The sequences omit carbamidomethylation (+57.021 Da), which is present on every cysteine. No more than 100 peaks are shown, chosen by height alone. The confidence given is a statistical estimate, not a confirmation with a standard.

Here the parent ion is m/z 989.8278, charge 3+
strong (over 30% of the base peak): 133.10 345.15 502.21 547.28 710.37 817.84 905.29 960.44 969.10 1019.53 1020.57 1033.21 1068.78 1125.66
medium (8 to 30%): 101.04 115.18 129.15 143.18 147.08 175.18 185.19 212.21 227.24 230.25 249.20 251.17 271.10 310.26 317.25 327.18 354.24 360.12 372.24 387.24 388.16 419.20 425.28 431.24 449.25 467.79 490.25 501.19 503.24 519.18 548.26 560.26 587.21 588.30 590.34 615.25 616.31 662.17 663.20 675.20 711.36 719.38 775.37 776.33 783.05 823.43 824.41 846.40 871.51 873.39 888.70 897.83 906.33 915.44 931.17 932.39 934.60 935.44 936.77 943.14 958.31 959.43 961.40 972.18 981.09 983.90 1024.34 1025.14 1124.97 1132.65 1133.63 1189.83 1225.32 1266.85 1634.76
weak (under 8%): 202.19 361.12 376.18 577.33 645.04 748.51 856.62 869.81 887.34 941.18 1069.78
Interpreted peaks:
* 175.18 = y1 +R
* 425.28 = y3 +HI
* 327.18 = y5(2+) +VE
* 934.60 = y8 +PAL
* 467.79 = y8(2+)
* 783.05 = y13(2+)
* 856.62 = y14(2+) +F
* 905.29 = y15(2+) +P
* 969.10 = y16(2+) +Q
* 1033.21 = y17(2+) +Q
* 1068.78 = y18(2+) +A
* 1124.97 = y19(2+) +I
* 1189.83 = y20(2+) +E
* 1225.32 = y21(2+) +A
* 143.18 = b2 +AA
* 271.10 = b3 +Q
* 372.24 = b4 +T
* 519.18 = b5 +M(+15.99)
* 590.34 = b6 +A
* 719.38 = b7 +E
* 888.70 = b16(2+)
* 748.51 = y6-H2O
* 354.24 = b4-H2O
* 501.19 = b5-H2O
* 502.21 = b5-NH3
* 115.18 = a2
* 983.90 = prec-H2O(3+)
* 503.24 = b5-NH3+i
* 935.44 = y8+i
Sequence: AAQTM(+15.99)AEIAQQPFSEREEPALVEHIR
Match probability: 99%
Modifications: oxidation on M5; Theoretical neutral mass: 2966.4556 Da; Explained intensity: 34%; Bonds covered: 17 of 25; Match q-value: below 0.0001; Order not fixed by the main ion series: S14-R16, P19-L21, V22-E23, H24-I25

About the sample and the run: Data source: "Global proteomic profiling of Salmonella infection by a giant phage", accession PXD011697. Species: Salmonella phage SPN3US. The sample: material: cells; medium: M9CA medium with glucose. The proteins underwent trypsin digestion. Note that the instrument was Orbitrap Fusion Lumos. The fragment scans are low resolution (about ±0.5 m/z).